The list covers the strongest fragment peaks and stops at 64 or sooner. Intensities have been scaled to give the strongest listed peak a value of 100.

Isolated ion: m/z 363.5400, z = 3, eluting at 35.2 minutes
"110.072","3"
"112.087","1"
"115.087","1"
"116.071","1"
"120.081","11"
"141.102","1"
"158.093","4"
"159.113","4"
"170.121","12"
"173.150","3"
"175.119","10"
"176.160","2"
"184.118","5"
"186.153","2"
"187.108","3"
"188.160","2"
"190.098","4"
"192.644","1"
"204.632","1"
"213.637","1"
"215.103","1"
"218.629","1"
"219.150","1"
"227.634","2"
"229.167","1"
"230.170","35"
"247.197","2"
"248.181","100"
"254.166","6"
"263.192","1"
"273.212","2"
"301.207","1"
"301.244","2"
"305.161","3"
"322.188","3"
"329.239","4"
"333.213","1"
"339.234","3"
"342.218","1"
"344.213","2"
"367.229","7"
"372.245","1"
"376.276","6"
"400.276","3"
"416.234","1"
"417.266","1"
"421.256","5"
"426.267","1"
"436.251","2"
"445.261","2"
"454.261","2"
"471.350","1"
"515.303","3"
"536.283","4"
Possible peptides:
  [+229.1629]-HSVDVFR (0.99)
Chemical formula: C46[13C]4H78N13[15N]O13
Intensity explained: 36%
Bonds covered: 6 of 6
Ions assigned: 110.072 = imm H; 112.087 = imm R-NH3; 120.081 = imm F; 158.093 = y1-NH3; 175.119 = y1; 184.118 = b1++; 218.629 = b2-H2O++; 227.634 = b2++; 230.170 = whole tag; 305.161 = y2-NH3; 322.188 = y2; 339.234 = a1; 367.229 = b1; 421.256 = y3; 426.267 = a2; 436.251 = b2-H2O; 454.261 = b2; 536.283 = y4

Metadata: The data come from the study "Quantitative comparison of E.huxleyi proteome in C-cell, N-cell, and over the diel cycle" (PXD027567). Sample organism: Emiliania huxleyi. The proteins were cleaved with trypsin. Tandem mass spectra were obtained on Q Exactive HF by means of HCD fragmentation.